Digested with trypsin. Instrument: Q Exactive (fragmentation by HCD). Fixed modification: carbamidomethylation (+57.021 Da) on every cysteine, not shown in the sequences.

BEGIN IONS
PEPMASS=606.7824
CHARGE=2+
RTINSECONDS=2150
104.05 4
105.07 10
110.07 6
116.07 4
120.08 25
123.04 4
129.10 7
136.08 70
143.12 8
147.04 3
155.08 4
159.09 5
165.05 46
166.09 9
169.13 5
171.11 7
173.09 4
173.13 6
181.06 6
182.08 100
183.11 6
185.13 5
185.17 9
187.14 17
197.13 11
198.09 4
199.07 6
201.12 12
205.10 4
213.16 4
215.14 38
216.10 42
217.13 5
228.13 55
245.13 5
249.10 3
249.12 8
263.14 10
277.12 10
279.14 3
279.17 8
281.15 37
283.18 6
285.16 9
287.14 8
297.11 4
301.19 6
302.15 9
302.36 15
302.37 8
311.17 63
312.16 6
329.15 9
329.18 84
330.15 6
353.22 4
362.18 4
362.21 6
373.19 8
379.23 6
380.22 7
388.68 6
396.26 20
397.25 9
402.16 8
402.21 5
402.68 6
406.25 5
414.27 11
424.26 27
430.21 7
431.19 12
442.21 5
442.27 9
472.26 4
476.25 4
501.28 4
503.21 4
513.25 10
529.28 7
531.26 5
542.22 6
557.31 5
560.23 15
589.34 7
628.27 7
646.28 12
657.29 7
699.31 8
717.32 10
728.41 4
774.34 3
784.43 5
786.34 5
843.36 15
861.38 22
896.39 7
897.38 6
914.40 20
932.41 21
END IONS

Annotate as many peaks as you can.
120.08  F immonium
136.08  Y immonium
182.08  y1
198.09  b2-H2O
199.07  b2-NH3
216.10  b2
228.13  int GAV
263.14  y2-H2O
281.15  y2
287.14  b3
302.15  int GPF
373.19  int PFGA
402.16  b4
472.26  int PFGAV
503.21  b5
542.22  b6-H2O
560.23  b6
657.29  b7
786.34  b8-H2O
843.36  b9-H2O
861.38  b9
914.40  b10-H2O
932.41  b10

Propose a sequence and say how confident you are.
SQADTGPFGAVY, 0.99

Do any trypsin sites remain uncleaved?
No, none.

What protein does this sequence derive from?
UPF0422 protein lpg2959 (lpg2959, Q5ZRC3), residues 304 to 315.